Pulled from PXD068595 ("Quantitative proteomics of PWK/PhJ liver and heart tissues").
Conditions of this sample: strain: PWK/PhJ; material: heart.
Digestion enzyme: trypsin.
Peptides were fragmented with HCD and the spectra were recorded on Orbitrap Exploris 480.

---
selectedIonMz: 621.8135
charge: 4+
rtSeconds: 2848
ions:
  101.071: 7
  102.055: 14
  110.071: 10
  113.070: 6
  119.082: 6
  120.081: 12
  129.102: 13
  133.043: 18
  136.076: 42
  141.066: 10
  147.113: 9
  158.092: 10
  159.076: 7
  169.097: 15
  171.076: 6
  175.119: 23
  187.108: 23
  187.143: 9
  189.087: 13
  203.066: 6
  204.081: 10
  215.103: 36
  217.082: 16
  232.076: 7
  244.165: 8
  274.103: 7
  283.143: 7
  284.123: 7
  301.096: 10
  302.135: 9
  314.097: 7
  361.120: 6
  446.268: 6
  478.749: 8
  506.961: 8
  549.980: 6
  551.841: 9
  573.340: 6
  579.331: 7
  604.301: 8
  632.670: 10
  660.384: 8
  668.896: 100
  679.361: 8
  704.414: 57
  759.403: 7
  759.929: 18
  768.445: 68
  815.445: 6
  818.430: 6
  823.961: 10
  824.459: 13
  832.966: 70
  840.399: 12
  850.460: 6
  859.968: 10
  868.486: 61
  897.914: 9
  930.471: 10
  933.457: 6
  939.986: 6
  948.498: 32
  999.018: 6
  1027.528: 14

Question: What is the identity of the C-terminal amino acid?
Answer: Residue: arginine (R).

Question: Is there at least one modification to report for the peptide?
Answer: Yes: carbamidomethylation on C7.

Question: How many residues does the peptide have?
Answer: 22 residues.

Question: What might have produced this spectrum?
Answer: VDSEGTC(cam)AEQAPHFLLRPTSIR
Est. probability: 99%

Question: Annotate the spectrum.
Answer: {"y11^2": 668.896, "y14^2": 832.966, "y13^2": 768.445, "y15^2": 868.486, "y12^2": 704.414, "b2": 215.103, "y16^2": 948.498, "a2": 187.108, "y1": 175.119, "Imm-C(cam)": 133.043, "y13-NH3^2": 759.929, "int. SE": 217.082, "int. AP": 169.097, "Imm-E": 102.055, "y18^2": 1027.528, "int. TS": 189.087, "y14-NH3^2": 824.459, "Imm-F": 120.081, "Imm-H": 110.071, "int. GT-H2O": 141.066, "y16^3": 632.670, "y15-NH3^2": 859.968, "y1-NH3": 158.092, "y14-H2O^2": 823.961, "int. C(cam)A-CO": 204.081, "b3": 302.135, "y9^2": 551.841, "y11-NH3^2": 660.384, "Imm-Q": 101.071, "y15^3": 579.331, "int. GT": 159.076, "int. C(cam)A": 232.076, "int. SEG": 274.103, "b3-H2O": 284.123, "y5": 573.340, "int. DS": 203.066, "int. TS-H2O": 171.076, "y16-NH3^2": 939.986, "int. C(cam)AE": 361.120, "y11^3": 446.268, "y17^2": 999.018}